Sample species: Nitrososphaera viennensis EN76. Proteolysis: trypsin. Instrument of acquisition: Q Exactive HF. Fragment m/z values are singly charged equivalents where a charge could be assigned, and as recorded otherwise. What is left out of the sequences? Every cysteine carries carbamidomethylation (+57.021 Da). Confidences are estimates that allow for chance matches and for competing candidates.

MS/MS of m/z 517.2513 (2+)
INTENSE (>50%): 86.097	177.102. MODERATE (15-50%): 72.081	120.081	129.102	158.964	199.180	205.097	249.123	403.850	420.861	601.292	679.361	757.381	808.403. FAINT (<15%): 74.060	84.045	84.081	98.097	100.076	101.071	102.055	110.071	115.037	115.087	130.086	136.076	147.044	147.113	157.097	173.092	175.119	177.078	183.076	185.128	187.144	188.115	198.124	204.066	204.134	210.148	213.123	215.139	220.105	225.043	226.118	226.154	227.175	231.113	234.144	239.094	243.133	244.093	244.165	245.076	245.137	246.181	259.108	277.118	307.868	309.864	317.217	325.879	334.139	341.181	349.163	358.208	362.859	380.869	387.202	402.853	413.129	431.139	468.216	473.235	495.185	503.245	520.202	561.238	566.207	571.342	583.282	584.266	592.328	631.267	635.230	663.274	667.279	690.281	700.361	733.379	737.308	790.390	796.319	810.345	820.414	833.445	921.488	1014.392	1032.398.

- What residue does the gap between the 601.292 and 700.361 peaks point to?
  The spacing of 99.069 matches valine (V), whose residue mass is 99.068.

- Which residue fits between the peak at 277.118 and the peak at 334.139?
  The gap equals 57.021 and corresponds to glycine (G), which has a residue mass of 57.021.

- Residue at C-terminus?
  Lysine (K).

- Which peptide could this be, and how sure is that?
  EFGVQDNPK (0.99)

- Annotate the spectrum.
  120.081 = imm(F), 129.102 = y1-18, 72.081 = imm(V), 757.381 = y7, 249.123 = a2, 601.292 = y5, 584.266 = y5-17, 147.113 = y1, 84.081 = imm(K-17), 473.235 = y4, 102.055 = a1, 259.108 = b2-18, 244.165 = y2, 130.086 = y1-17, 84.045 = imm(E-18), 101.071 = imm(Q), 334.139 = b3, 358.208 = y3, 277.118 = b2, 583.282 = y5-18, 700.361 = y6, 341.181 = y3-17, 226.154 = y2-18

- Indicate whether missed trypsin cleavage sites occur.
  The peptide contains none.